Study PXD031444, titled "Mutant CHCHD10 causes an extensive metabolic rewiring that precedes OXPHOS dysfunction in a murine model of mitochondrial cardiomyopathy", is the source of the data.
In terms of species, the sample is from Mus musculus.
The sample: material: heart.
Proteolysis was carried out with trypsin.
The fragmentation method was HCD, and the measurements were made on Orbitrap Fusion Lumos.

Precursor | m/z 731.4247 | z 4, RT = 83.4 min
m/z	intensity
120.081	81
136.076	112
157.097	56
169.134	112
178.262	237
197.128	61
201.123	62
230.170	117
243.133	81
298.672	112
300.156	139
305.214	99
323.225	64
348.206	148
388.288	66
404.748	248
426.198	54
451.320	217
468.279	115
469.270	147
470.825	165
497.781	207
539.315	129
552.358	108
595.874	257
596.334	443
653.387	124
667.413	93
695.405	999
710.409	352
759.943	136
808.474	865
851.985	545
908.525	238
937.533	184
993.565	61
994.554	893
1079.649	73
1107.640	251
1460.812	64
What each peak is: 451.32 y1 +K(tmtpro) | 470.83 y3^2+ +GK(tmtpro) | 552.36 y4^2+ +Y | 595.87 y5^2+ +S | 653.39 y6^2+ +D | 710.41 y7^2+ +N | 759.94 y8^2+ +V | 539.32 y9^3+ +P | 851.99 y10^2+ +S | 908.53 y11^2+ +I | 468.28 b1 +(tmtpro)-Y | 596.33 b2 +Q | 695.41 b3 +V | 937.53 b5 +IE | 994.55 b6 +G | 1107.64 b7 +I | 667.41 a3 | 1079.65 a7 | 169.13 internal PV-CO | 197.13 internal PV | 201.12 internal IS | 243.13 internal IE | 300.16 internal IEG | 426.20 internal PVND | 136.08 Y immonium | 305.21 whole tag
Peptide call: (tmtpro)-YQVIEGIISPVNDSYGK(tmtpro)K(tmtpro)
Reliability: 0.99
Monoisotopic mass: 2921.6684 Da
Mass error: +0.4 ppm
Explained intensity: 71%
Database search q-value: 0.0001
Protein: Nicotinamide/nicotinic acid mononucleotide adenylyltransferase 3 (Nmnat3, Q99JR6)
Protein's organism: Mus musculus
Measured neutral mass: 2921.670 Da